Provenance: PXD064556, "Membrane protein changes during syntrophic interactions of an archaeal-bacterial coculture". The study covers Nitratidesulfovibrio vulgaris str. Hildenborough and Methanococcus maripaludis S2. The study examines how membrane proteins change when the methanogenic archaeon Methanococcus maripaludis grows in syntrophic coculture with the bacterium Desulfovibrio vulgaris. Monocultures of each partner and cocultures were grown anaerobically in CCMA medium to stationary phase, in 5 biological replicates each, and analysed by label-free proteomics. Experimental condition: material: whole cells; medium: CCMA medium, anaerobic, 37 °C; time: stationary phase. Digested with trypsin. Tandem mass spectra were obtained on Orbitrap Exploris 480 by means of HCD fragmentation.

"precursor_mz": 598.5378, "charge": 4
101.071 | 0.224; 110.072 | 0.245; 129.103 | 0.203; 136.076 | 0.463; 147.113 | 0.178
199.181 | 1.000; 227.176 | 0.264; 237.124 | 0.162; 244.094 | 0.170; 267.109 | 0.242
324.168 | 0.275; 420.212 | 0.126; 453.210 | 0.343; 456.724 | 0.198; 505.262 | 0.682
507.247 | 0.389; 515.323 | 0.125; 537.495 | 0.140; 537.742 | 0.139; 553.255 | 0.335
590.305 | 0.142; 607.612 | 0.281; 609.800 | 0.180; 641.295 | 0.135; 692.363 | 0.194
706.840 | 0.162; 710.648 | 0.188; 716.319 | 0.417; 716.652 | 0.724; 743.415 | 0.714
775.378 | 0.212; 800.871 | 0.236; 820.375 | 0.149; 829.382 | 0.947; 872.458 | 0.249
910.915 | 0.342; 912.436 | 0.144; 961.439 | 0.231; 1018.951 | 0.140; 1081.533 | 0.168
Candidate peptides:
  IIQDTYGGMGHHGGGAFSGKDASK [0.99]
Calculated mass: 2390.1073 Da | Precursor error: +6.2 ppm | Intensity explained: 54% | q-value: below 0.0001 | From protein: S-adenosylmethionine synthase (metK, Q729A3) | Position in protein: 253-276 | Order not fixed by the main ion series: G8-M9, G10-H11, G13-F17, S18-K20, D21-S23
Matched peaks:
147.11,y1
420.21,y4
692.36,y7
1081.53,y12
609.80,y13++
706.84,y15++
800.87,y17++
829.38,y18++
553.26,y18+++
910.92,y19++
607.61,y19+++
961.44,y20++
641.30,y20+++
1018.95,y21++
227.18,b2
129.10,y1-H2O
820.38,y18-H2O++
199.18,a2
244.09,QD internal
101.07,imm Q
110.07,imm H
136.08,imm Y
Likely co-fragmented peptide: SVHEPMPTGIK, charge 2, m/z 598.31; its peaks: b3 324.17, b4 453.21, y5 515.32, y7 743.42, y8 872.46